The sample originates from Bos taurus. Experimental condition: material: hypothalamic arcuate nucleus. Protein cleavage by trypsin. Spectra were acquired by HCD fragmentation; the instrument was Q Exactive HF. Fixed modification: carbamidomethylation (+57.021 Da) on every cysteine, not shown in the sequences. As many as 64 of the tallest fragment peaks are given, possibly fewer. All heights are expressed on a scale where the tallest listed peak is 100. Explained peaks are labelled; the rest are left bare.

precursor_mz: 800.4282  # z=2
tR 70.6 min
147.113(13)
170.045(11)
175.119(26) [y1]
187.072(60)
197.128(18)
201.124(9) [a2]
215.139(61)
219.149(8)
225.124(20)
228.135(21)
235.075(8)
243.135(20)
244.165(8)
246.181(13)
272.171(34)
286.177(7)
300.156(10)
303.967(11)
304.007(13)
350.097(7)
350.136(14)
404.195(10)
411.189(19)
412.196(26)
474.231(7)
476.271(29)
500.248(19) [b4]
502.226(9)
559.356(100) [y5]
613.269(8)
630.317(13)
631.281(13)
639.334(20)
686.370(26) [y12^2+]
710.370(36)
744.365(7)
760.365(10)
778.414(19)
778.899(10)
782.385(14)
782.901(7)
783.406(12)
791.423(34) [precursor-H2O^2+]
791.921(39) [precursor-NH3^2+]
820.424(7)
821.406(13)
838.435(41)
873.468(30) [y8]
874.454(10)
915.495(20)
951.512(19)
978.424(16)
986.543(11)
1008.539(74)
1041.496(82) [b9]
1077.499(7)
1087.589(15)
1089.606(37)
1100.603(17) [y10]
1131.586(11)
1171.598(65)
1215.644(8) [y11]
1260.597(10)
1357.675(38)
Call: VERDNLAQDLGTLR
Assignment confidence: firm
Modifications: none
Explained intensity: 28%
Backbone bonds with an ion: 6 of 13
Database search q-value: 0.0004
Source protein: Glial fibrillary acidic protein (GFAP, Q28115)
Protein positions: 135-148
Taxon: Bos taurus
Neutral mass: 1598.842 Da
Peptide ends: one end was not made by the enzyme